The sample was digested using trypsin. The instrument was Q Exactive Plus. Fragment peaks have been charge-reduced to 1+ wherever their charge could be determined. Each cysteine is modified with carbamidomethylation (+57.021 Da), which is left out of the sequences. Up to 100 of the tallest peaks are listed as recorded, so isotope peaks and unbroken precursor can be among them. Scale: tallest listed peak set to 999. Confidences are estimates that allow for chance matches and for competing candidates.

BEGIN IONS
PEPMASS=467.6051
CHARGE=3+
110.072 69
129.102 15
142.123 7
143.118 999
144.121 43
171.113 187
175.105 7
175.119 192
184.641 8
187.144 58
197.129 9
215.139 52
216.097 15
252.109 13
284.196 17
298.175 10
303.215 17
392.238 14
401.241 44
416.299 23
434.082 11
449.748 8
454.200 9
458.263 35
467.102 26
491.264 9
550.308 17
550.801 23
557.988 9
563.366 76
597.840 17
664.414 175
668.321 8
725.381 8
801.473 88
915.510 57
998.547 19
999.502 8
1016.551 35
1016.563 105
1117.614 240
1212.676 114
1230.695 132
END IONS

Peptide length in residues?
Number of residues: 12.

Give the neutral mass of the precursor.
Subtract 1.00728 from the m/z and multiply the result by 3: 1399.793 Da.

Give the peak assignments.
175.119 y1 +R | 303.215 y2 +K | 416.299 y3 +L | 563.366 y4 +F | 664.414 y5 +T | 801.473 y6 +H | 401.241 y6(2+) | 915.510 y7 +N | 458.263 y7(2+) | 1016.563 y8 +T | 1117.614 y9 +T | 1230.695 y10 +L | 171.113 b2 +GI | 284.196 b3 +L | 392.238 y6-18(2+) | 449.748 y7-17(2+) | 998.547 y8-18 | 550.308 y9-18(2+) | 550.801 y9-17(2+) | 1212.676 y10-18 | 143.118 a2 | 187.144 internal-LT-28 | 197.129 internal-LT-18 | 215.139 internal-LT | 216.097 internal-TN | 252.109 internal-NH | 110.072 immonium H | 144.121 a2 M+1

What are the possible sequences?
1. GILTTNHTFLKR | 99%

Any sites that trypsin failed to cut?
1, on the C-terminal side of K11.

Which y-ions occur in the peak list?
y1, y2, y3, y4, y5, y6, y7, y8, y9 and y10.

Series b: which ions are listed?
b2 and b3.